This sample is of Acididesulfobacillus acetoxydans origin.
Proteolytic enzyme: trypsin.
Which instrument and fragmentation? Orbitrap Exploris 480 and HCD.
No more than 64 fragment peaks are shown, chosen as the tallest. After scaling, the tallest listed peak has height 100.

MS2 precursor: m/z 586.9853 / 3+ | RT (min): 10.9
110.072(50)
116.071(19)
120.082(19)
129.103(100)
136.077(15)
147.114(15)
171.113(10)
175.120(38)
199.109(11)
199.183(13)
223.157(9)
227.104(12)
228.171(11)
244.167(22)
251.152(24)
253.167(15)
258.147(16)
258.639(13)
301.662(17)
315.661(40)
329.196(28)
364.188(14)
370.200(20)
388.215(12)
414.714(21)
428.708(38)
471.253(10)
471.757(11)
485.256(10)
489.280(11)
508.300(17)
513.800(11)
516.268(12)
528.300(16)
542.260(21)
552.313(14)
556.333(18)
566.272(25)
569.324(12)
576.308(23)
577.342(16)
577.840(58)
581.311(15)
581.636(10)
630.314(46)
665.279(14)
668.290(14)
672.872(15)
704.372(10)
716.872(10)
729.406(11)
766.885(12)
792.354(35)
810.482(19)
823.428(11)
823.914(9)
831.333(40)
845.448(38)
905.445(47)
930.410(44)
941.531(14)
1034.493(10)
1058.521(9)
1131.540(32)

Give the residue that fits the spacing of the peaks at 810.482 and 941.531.
Observed 131.049, residue mass 131.040, matched to methionine (M).

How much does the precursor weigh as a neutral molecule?
1757.934 Da, which is the difference m/z − 1.00728 multiplied by 3.

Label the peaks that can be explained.
ion	m/z
y1	175.12
y4	489.28
y5	576.31
y6	704.37
y13(2+)	766.89
y14(2+)	823.43
b7	810.48
b8	941.53
y10-H2O(2+)	566.27
a2	199.18
prec-NH3(3+)	581.31

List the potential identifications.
{"LLQRVEAMNQSGEKR": "99%"}
Likely interfering peptide: HLHQNPELSYHEEK [z=3] - y1 147.11, b2 251.15, b4 516.27, y4 542.26, b5 630.31, y6 792.35, y7 905.45, y9 1131.54